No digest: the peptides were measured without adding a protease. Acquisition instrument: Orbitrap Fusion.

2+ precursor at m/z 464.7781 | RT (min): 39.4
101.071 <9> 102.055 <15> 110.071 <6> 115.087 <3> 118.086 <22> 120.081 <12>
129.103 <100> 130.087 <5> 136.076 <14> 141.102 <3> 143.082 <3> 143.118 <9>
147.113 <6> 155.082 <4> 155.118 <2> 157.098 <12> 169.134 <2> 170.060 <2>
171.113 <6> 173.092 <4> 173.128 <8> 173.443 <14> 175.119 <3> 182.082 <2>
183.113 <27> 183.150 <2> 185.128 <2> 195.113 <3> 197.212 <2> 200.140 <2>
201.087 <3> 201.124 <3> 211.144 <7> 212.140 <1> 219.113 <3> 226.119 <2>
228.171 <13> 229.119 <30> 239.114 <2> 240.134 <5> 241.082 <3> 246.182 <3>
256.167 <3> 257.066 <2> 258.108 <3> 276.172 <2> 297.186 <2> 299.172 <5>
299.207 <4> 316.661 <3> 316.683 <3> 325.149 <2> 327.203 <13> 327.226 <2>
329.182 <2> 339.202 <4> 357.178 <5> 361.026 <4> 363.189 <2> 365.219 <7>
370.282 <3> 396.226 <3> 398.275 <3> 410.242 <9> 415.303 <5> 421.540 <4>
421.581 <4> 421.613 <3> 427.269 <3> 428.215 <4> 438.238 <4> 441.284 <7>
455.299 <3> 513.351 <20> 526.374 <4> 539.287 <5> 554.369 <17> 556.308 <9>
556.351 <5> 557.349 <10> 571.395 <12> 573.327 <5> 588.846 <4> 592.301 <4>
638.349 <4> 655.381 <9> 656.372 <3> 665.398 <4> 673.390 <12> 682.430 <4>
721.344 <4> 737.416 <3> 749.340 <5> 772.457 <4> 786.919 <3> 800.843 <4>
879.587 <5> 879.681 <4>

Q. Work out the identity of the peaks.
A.
* 118.086 = y1 +V
* 673.390 = y6
* 772.457 = y7 +V
* 157.098 = b2 +GV
* 256.167 = b3 +V
* 441.284 = b5 +KG
* 554.369 = b6 +L
* 682.430 = b7 +Q
* 229.119 = y2-H2O
* 357.178 = y3-H2O
* 655.381 = y6-H2O
* 212.140 = b5-H2O++
* 665.398 = b7-NH3
* 129.103 = a2
* 228.171 = a3
* 526.374 = a6
* 299.172 = int(GLQ)
* 299.207 = int(KGL)
* 398.275 = int(VKGL)
* 427.269 = int(KGLQ)
* 428.215 = int(GLQE)
* 101.071 = immonium Q
* 102.055 = immonium E

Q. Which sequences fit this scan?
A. GVVKGLQEV (99%)

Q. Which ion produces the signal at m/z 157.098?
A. The ion observed at m/z 157.098 is b2. It represents the first 2 residues (GV), charge 1+.

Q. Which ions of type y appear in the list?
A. y1, y6 and y7.

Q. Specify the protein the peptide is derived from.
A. Uridine 5'-monophosphate synthase (UMPS, P11172), residues 349 to 357.

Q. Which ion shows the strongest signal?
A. The ion a2 accounts for m/z 129.103: the first 2 residues (GV), charge 1+, minus CO.